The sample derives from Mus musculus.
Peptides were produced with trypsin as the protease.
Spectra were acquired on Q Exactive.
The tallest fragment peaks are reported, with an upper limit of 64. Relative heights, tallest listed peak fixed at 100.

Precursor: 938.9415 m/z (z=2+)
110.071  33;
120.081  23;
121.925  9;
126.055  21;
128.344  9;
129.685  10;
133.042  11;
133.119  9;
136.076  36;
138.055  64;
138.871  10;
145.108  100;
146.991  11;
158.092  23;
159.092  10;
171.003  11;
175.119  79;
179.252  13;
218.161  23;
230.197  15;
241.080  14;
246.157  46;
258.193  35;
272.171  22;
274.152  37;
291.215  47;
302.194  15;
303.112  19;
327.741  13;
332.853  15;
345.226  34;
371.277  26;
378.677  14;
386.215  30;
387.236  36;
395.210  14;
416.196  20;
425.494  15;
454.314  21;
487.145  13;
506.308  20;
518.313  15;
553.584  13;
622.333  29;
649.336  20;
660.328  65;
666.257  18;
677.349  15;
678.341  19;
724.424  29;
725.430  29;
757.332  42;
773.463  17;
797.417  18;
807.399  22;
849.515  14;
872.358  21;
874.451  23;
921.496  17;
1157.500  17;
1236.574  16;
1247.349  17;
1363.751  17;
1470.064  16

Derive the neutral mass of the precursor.
With 1.00728 as the proton mass, (m/z − 1.00728) × 2 = 1875.868 Da.

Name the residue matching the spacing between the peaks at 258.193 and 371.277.
The residue mass of leucine or isoleucine (L/I) is 113.084, which matches the gap of 113.084.

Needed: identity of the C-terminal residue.
It is arginine (R).

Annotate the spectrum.
175.119 y1, 246.157 y2, 757.332 y6, 872.358 y7, 1157.500 y10, 258.193 b1, 371.277 b2, 518.313 b3, 158.092 y1-NH3, 454.314 b3-CH4SO, 230.197 a1, 133.042 Imm-C(cam), 136.076 Imm-Y, 145.108 whole tag

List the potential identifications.
[+144.1021]-LLM[+15.9949]MAGIDDC[+57.0215]YTSAR - 0.95